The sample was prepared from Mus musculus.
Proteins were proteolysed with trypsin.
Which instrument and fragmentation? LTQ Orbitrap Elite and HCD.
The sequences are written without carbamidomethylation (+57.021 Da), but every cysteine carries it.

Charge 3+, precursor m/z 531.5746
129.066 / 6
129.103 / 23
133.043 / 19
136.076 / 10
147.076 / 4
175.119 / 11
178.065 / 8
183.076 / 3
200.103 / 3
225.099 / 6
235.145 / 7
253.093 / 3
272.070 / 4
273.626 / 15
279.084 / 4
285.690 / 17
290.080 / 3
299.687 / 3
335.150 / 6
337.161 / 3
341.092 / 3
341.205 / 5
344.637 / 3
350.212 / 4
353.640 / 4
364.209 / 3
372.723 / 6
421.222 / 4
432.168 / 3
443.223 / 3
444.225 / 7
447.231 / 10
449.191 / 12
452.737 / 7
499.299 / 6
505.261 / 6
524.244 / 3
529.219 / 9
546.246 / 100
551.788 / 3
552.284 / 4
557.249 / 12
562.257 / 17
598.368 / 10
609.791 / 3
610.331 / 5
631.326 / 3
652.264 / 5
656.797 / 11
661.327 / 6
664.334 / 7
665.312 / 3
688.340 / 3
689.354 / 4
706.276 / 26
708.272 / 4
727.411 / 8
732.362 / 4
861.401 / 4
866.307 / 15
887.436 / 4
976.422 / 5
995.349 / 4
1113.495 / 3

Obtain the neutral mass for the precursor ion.
1591.702 Da, where the mass equals 3 times (m/z − 1.00728).

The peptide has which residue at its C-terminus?
Residue: arginine (R).

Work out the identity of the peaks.
y1 = 175.119, y2 = 335.150, y3 = 449.191, y3^2 = 225.099, y4 = 546.246, y4^2 = 273.626, y5 = 706.276, y5^2 = 353.640, y6 = 866.307, y7 = 995.349, b6 = 499.299, b7 = 598.368, b7^2 = 299.687, b8 = 727.411, b8^2 = 364.209, b9 = 887.436, b9^2 = 444.225, b10^2 = 524.244, y3-NH3 = 432.168, y4-NH3 = 529.219, GA internal = 129.066, EC-H2O internal = 272.070, EC internal = 290.080, immonium C(cam) = 133.043

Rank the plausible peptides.
GGKKGAVECCPNCR (99%)

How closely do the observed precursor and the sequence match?
Referenced to the computed m/z of 531.5745, the error is +0.1 ppm.

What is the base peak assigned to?
m/z 546.246 is y4: the last 4 residues (PNCR), charge 1+.

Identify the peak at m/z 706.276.
m/z 706.276, ion y5, the last 5 residues (CPNCR), charge 1+.

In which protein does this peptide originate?
DnaJ homolog subfamily A member 1 (Dnaja1, P63037), residues 141 to 154.